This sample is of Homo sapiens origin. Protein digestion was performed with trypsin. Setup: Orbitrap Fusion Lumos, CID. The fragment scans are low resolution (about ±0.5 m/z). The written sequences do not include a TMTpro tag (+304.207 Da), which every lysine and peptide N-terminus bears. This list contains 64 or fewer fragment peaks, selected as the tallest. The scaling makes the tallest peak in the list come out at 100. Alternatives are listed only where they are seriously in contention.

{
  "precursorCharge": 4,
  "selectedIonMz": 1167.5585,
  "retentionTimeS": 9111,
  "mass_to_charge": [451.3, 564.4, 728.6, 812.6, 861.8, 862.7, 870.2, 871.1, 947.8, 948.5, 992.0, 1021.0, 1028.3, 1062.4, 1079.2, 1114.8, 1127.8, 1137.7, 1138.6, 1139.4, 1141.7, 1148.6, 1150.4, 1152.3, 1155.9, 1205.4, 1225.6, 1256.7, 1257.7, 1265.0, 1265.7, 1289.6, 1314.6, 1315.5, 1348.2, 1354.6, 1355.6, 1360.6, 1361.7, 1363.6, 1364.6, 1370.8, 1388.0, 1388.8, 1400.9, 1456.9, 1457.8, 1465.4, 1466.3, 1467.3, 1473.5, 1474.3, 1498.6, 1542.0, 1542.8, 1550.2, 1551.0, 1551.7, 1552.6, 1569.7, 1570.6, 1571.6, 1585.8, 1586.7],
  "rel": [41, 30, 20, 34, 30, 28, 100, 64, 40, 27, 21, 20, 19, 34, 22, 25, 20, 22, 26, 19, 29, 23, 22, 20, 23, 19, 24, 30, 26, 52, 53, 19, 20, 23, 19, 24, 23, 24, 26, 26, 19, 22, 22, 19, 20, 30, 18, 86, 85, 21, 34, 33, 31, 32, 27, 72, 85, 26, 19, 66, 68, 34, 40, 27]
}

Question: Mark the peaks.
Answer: 870.2 -> y13 2+, 1465.4 -> b22 2+, 1550.2 -> y24 2+, 1570.6 -> b11 iso1, 1569.7 -> b11, 1265.0 -> y19 2+, 451.3 -> y1, 812.6 -> y4, 1062.4 -> b6, 1498.6 -> b10, 564.4 -> y2, 948.5 -> b5, 1114.8 -> y17 2+, 1354.6 -> b8, 1225.6 -> b7, 1355.6 -> b8 iso1, 1388.0 -> y21 2+, 1137.7 -> y7, 1400.9 -> b21 2+, 728.6 -> y10 2+, 1021.0 -> b15 2+, 1314.6 -> y20 2+

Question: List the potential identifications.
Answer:
- MFSYDNYEGSAPNLFVWNDMNEPSVFNGPEVTM(+15.99)LK: high

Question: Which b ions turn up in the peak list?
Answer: b5, b6, b7, b8, b10, b11, b15, b21 and b22.

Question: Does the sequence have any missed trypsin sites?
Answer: None present.

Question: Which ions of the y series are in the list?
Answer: y1, y2, y4, y7, y10, y13, y17, y19, y20, y21 and y24.